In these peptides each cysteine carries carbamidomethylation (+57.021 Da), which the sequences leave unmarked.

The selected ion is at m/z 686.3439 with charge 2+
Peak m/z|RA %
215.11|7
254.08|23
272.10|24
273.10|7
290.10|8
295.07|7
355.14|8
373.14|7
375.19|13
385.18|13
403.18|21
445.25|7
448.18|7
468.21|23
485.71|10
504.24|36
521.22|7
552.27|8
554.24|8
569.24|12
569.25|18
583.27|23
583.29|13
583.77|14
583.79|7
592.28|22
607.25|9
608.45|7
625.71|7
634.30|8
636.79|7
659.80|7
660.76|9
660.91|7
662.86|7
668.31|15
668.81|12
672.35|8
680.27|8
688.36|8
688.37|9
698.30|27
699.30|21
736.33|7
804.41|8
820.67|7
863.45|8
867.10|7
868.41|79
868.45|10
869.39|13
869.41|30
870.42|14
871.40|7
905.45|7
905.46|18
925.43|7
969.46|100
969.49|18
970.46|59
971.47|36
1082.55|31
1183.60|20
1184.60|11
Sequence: STTITGLEM[Oxidation]FQK
Confidence: 99%
Error: -1.4 ppm; Source protein: Elongation factor Tu, chloroplastic (tufA, P02991); Residues: 263-274; Order taken from the database: S1-T2, G6-L7, M9-K12
Peak assignments:
272.10  b3-H2O
290.10  b3
375.19  a4
385.18  b4-H2O
403.18  b4
485.71  y8^2+
504.24  b5
552.27  y4-NH3
569.25  y4
583.27  y10-H2O^2+
592.28  y10^2+
680.27  y5-H2O
698.30  y5
868.41  y7
969.46  y8
1082.55  y9
1183.60  y10
1184.60  y10 M+1

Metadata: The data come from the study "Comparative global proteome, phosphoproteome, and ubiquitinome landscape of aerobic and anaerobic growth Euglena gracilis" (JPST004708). The biological material was derived from Euglena gracilis. Euglena gracilis cells were grown aerobically in nitrogen-free medium and then shifted to sealed, dark, non-shaken anaerobic incubation for 2 days, to study metabolic adaptation to anoxia. Global proteome, phosphoproteome and ubiquitome were profiled with three biological replicates per condition; these runs are the ubiquitinome (K-GG enriched) set. Sample details: strain: NIES-48; material: cells; treatment: anaerobic (sealed, dark, no shaking, 2 days); medium: nitrogen-free modified Cramer-Myers medium pH 3.5; extract: K-epsilon-GG ubiquitin remnant peptide enrichment; method: timsTOF HT, 60 min gradient, DDA. The digest was prepared with trypsin. MS2 resolution: low (0.5 m/z tolerance).